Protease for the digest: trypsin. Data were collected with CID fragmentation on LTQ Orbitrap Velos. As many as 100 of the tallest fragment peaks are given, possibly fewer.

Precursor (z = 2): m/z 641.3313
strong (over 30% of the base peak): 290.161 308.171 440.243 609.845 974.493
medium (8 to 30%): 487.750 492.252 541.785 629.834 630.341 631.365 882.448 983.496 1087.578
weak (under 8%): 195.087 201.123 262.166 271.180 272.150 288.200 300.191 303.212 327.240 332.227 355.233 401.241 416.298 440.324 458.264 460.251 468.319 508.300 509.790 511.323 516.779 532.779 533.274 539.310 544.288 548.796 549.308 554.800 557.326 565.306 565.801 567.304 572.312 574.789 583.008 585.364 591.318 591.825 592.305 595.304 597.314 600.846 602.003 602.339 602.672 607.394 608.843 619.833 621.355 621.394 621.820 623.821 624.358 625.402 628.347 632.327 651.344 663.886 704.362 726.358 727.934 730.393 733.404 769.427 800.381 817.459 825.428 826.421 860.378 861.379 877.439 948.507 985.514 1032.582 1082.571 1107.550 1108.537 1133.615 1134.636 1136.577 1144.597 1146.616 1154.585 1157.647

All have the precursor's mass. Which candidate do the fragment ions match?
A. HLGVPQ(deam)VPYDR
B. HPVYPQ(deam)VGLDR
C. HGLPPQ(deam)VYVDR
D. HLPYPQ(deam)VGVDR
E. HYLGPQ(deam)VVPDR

C.

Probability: 95%
Peaks accounted for: 195.087 is b(2), 290.161 is b(3)-H2O, 308.171 is b(3), 487.750 is y(8)²⁺, 544.288 is y(9)²⁺, 632.327 is precursor-H2O²⁺, 651.344 is y(5), 730.393 is b(7), 877.439 is y(7), 974.493 is y(8), 1087.578 is y(9), 1107.550 is b(10), 1144.597 is y(10)